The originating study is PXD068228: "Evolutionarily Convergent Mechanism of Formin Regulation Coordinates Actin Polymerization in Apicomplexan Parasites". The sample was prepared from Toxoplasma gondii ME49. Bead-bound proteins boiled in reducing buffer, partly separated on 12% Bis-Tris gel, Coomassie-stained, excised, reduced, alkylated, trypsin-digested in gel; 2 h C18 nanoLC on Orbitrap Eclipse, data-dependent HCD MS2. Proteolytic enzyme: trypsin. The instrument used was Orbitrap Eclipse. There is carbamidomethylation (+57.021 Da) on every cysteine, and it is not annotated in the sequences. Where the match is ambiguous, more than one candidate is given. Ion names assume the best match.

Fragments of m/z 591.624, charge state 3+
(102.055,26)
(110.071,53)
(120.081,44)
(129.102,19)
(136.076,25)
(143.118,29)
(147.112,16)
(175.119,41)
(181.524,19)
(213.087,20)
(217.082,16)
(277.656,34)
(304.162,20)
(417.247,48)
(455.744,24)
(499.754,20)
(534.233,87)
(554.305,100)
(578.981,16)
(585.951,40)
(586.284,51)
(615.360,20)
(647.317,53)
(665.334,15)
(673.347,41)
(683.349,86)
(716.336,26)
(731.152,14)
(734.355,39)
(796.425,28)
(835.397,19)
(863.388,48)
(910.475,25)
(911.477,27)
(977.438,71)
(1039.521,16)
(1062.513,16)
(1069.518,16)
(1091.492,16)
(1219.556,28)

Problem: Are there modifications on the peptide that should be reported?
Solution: No modifications to list.

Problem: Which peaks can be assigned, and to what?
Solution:
y1 175.12
y2 304.16
y3 417.25
y4 554.31
y4++ 277.66
y5 683.35
y6 796.43
y7 910.48
y7++ 455.74
y8 1039.52
b4 534.23
b5 647.32
b6 734.36
b7 863.39
b8 977.44
b10 1219.56
y5-H2O 665.33
b6-H2O 716.34
a7 835.40
prec-NH3+++ 585.95
SE internal 217.08
immonium E 102.06
immonium H 110.07
immonium F 120.08
prec-NH3+++ M+1 586.28
y7 M+1 911.48

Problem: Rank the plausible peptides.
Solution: RFDDLSENLEHLER (confidence 99%)

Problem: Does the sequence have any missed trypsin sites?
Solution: 1; cleavage was missed after R1.

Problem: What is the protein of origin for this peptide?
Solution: Thioredoxin, putative (TGME49_216510, S8EQ99), residues 646 to 659.